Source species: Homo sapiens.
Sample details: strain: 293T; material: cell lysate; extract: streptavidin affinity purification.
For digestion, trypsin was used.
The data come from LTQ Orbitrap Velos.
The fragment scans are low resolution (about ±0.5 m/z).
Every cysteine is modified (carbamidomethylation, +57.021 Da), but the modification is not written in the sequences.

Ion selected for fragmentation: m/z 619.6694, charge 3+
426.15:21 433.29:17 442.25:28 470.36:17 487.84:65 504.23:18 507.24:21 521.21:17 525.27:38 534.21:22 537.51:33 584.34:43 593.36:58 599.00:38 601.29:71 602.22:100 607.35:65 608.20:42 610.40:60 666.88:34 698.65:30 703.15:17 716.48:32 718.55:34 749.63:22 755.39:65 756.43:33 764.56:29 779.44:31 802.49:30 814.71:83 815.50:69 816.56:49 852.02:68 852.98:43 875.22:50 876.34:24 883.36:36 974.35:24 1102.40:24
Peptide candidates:
- LGFSEVELVQMVVDGVK(+8): 0.90
Molecular formula: C77[13C]6H137N17[15N]2O26S
Calculated monoisotopic mass: 1855.9845 Da
Mass error: +1.0 ppm
Bond coverage: 8 of 16
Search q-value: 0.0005
Order not shown by the fragments: L1-E5, V6-L8, M11-V12, D14-G15
Annotated peaks:
426.15 21 y(4)
433.29 17 y(8)-H2O^2+
442.25 28 y(8)^2+
470.36 17 ?
487.84 65 b(9)^2+
504.23 18 ?
507.24 21 y(5)-H2O
521.21 17 ?
525.27 38 y(5)
534.21 22 b(5)
537.51 33 ?
584.34 43 ?
593.36 58 ?
599.00 38 ?
601.29 71 ?
602.22 100 ?
607.35 65 ?
608.20 42 ?
610.40 60 ?
666.88 34 b(12)^2+
698.65 30 ?
703.15 17 ?
716.48 32 b(13)^2+
718.55 34 ?
749.63 22 ?
755.39 65 y(7)
756.43 33 y(7) isotope
764.56 29 ?
779.44 31 ?
802.49 30 b(15)^2+
814.71 83 ?
815.50 69 ?
816.56 49 ?
852.02 68 b(16)^2+
852.98 43 ?
875.22 50 b(8)
876.34 24 b(8) isotope
883.36 36 y(8)
974.35 24 b(9)
1102.40 24 b(10)